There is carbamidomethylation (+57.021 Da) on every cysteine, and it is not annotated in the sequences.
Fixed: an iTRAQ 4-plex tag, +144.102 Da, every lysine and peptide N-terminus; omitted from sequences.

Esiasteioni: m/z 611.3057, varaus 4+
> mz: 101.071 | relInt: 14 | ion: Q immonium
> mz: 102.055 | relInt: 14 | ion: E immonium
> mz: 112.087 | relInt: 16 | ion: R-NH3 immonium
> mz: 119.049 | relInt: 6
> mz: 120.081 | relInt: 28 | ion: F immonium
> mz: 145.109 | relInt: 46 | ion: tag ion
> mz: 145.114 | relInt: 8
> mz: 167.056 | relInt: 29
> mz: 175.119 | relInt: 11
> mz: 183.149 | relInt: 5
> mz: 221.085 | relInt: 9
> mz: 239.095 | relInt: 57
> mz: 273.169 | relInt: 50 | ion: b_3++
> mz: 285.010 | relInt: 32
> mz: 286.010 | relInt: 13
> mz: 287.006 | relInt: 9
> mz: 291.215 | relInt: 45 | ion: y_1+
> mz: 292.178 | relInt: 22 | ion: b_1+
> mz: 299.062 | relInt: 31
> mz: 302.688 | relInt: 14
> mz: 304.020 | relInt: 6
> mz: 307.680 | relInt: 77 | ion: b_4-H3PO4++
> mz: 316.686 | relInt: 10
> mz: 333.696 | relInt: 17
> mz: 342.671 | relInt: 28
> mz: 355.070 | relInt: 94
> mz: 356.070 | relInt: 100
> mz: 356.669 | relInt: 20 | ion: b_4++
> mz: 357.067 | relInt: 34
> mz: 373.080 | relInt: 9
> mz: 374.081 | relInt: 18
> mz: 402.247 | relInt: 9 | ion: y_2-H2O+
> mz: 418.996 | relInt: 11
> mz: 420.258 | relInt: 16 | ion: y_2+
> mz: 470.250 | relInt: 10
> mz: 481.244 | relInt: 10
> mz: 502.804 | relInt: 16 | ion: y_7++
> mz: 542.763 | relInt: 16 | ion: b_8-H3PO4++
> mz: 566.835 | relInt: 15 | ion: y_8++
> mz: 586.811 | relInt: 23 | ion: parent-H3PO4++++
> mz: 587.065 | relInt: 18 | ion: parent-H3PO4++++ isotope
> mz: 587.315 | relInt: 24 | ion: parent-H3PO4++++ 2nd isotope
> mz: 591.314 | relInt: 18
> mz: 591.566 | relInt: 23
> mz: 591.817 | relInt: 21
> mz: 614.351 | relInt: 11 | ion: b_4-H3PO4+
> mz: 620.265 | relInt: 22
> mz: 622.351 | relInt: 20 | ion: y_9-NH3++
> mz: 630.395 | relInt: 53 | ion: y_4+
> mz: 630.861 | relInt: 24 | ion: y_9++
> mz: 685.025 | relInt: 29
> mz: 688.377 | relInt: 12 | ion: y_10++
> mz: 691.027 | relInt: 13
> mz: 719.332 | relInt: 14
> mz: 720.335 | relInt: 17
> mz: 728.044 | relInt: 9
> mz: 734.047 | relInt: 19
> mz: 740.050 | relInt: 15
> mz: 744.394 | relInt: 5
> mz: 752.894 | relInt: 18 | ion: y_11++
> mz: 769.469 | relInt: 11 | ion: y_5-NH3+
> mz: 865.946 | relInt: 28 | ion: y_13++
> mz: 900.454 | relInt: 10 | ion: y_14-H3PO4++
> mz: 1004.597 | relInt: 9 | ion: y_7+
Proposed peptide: FPRS[Phospho]PEEDQQAFRPLEK
Match confidence: 0.99
Calculated mass: 2441.1984 Da | Intensity explained: 46% | Cleavages seen: 11 of 16 | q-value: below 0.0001 | Source protein: Nestin (Nes, Q6P5H2) | Protein positions: 685-701 | Order taken from the database: P2-R3, P5-E6, A11-R13, P14-L15

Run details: Species: Mus musculus. Conditions of this sample: material: primary astrocytes; extract: singly phosphorylated peptides; fraction: 2. Protease for the digest: trypsin. Spectrometer: Q Exactive.